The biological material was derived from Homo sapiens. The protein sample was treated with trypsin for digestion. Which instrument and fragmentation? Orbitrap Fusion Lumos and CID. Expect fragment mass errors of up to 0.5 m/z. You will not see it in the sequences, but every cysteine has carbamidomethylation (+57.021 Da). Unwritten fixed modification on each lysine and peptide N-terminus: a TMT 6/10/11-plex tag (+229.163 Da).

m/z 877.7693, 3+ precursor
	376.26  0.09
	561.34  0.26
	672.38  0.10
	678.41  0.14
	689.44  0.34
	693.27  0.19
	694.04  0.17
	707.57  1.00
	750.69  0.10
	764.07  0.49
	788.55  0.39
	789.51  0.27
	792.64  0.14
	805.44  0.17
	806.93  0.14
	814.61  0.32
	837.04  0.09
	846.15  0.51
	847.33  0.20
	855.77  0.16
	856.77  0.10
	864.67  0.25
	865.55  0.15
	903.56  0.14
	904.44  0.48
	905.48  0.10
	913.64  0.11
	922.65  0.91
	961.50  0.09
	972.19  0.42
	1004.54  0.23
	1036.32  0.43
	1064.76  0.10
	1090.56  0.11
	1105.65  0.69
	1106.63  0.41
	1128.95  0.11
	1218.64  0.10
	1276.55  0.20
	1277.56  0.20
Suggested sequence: MGEIEDGEADHITTDVQGQK
Certainty: very high, 99%
Molecular formula: C104[13C]8H181N27[15N]2O41S
Calculated monoisotopic mass: 2630.2900 Da
Error: -1.5 ppm
Matched intensity: 79%
Bonds covered: 13 of 19
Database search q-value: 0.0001
Organism: Homo sapiens
Observed mass: 2630.286 Da
Explained peaks: 707.57 is b11^2; 922.65 is b15^2; 1105.65 is y8; 764.07 is b12^2; 904.44 is b6; 1036.32 is b17^2; 972.19 is b16^2; 1106.63 is y8 13C; 788.55 is y5; 689.44 is y4; 814.61 is b13^2; 561.34 is y3; 864.67 is y14^2; 1004.54 is y7; 1276.55 is b10; 1277.56 is b10 13C; 805.44 is b13-H2O^2; 678.41 is y10^2; 903.56 is y6; 1128.95 is b19^2; 1090.56 is b8; 913.64 is b15-H2O^2 or y15-NH3^2; 672.38 is y4-NH3; 1218.64 is y9; 1064.76 is b18^2; 905.48 is b6 13C; 961.50 is b7; 376.26 is y1